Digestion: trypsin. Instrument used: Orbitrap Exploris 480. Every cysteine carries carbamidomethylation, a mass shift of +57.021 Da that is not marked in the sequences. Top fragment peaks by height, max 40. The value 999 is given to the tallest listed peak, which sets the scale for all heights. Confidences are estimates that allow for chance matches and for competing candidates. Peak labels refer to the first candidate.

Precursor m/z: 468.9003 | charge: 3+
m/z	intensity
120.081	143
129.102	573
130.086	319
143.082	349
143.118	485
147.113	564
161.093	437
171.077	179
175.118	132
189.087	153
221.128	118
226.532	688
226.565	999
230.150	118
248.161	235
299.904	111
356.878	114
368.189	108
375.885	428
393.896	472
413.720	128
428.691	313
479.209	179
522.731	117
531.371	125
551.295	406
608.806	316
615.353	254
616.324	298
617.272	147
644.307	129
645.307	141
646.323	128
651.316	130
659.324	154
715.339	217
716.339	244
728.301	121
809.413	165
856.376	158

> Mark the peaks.
147.113 (y1) | 248.161 (y2) | 551.295 (y9^2+) | 608.806 (y10^2+) | 189.087 (b2) | 522.731 (b9^2+) | 129.102 (y1-H2O) | 130.086 (y1-NH3) | 230.150 (y2-H2O) | 171.077 (b2-H2O) | 161.093 (a2) | 120.081 (immonium F)

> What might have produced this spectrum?
STDGHRFDQLTK
Match confidence: near certain, 99%